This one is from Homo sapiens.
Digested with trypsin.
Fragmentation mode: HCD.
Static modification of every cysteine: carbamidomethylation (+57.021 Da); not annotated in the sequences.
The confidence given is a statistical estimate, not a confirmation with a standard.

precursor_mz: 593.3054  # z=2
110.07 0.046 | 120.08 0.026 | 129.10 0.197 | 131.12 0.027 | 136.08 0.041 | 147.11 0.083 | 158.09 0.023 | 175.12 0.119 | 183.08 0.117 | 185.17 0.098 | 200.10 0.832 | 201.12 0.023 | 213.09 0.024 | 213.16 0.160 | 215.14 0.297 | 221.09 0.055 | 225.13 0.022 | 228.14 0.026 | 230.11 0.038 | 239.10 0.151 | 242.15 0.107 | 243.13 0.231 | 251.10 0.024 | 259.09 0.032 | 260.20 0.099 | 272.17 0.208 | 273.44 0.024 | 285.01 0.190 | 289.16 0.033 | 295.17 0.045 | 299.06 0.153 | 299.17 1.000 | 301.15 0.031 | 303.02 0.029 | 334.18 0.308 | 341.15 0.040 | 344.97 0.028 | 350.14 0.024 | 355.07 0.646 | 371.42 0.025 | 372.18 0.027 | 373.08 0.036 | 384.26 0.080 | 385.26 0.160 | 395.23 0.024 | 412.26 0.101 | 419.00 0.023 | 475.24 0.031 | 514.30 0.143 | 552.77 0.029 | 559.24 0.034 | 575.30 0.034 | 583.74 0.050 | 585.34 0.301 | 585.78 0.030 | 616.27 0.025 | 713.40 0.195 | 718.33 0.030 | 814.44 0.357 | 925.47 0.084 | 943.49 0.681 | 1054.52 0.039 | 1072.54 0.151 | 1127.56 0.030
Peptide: IQ[+0.9840]ETQAELPR [high, 90%]
Precursor error: -6.3 ppm | Explained intensity: 35% | Protein match: DNA replication licensing factor MCM6 (MCM6, Q14566) | Species: Homo sapiens | Neutral mass: 1184.596 Da
Matched peaks:
110.07 0.046 <n/a> | 120.08 0.026 <n/a> | 129.10 0.197 <n/a> | 131.12 0.027 <n/a> | 136.08 0.041 <n/a> | 147.11 0.083 <n/a> | 158.09 0.023 <y_1-NH3> | 175.12 0.119 <y_1> | 183.08 0.117 <n/a> | 185.17 0.098 <n/a> | 200.10 0.832 <n/a> | 201.12 0.023 <n/a> | 213.09 0.024 <n/a> | 213.16 0.160 <n/a> | 215.14 0.297 <a_2> | 221.09 0.055 <n/a> | 225.13 0.022 <b_2-H2O> | 228.14 0.026 <n/a> | 230.11 0.038 <n/a> | 239.10 0.151 <n/a> | 242.15 0.107 <n/a> | 243.13 0.231 <b_2> | 251.10 0.024 <n/a> | 259.09 0.032 <n/a> | 260.20 0.099 <n/a> | 272.17 0.208 <y_2> | 273.44 0.024 <n/a> | 285.01 0.190 <n/a> | 289.16 0.033 <n/a> | 295.17 0.045 <n/a> | 299.06 0.153 <n/a> | 299.17 1.000 <n/a> | 301.15 0.031 <internal TQA> | 303.02 0.029 <n/a> | 334.18 0.308 <n/a> | 341.15 0.040 <n/a> | 344.97 0.028 <n/a> | 350.14 0.024 <n/a> | 355.07 0.646 <n/a> | 371.42 0.025 <n/a> | 372.18 0.027 <b_3> | 373.08 0.036 <n/a> | 384.26 0.080 <n/a> | 385.26 0.160 <y_3> | 395.23 0.024 <n/a> | 412.26 0.101 <n/a> | 419.00 0.023 <n/a> | 475.24 0.031 <n/a> | 514.30 0.143 <y_4> | 552.77 0.029 <n/a> | 559.24 0.034 <n/a> | 575.30 0.034 <n/a> | 583.74 0.050 <n/a> | 585.34 0.301 <y_5> | 585.78 0.030 <n/a> | 616.27 0.025 <n/a> | 713.40 0.195 <y_6> | 718.33 0.030 <n/a> | 814.44 0.357 <y_7> | 925.47 0.084 <y_8-H2O> | 943.49 0.681 <y_8> | 1054.52 0.039 <y_9-H2O> | 1072.54 0.151 <n/a> | 1127.56 0.030 <n/a>